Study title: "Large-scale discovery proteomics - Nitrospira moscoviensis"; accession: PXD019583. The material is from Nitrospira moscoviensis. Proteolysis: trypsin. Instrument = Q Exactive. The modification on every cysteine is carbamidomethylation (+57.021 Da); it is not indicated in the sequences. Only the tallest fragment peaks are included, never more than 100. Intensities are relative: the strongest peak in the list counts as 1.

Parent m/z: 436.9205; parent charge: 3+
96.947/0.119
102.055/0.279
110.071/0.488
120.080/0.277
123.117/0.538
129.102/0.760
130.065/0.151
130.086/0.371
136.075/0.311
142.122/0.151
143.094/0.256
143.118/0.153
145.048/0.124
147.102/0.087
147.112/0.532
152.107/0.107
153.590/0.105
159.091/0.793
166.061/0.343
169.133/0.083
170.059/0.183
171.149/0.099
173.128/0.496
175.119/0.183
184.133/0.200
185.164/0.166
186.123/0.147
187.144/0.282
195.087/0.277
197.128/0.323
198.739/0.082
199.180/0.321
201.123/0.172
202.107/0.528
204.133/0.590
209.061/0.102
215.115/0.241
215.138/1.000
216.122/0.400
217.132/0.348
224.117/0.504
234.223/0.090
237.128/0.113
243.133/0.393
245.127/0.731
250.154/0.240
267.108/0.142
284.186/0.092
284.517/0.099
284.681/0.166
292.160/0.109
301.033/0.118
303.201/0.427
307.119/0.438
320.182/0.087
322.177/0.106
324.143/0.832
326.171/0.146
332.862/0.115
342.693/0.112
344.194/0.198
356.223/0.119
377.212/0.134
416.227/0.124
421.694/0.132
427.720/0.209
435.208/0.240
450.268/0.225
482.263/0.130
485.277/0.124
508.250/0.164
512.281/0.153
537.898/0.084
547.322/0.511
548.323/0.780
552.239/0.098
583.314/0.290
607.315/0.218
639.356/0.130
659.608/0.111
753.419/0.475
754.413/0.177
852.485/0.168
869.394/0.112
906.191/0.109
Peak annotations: 215.138 (a2) | 129.102 (y1-H2O) | 147.112 (y1) | 110.071 (immonium H) | 753.419 (y7) | 243.133 (b2) | 130.086 (y1-NH3) | 583.314 (y5) | 102.055 (immonium E) | 852.485 (y8) | 512.281 (y4) | 377.212 (y7(2+)) | 292.160 (y5(2+))
Putative IDs:
1. LELTVGIAHEVK (confidence 99%)
Mods: none | Formula: C59H101N15O18 | Mass error: -4.0 ppm | Protein's organism: Nitrospira moscoviensis | Residues the ladder does not order: L1-E2, L3-T4, G6-I7, H9-V11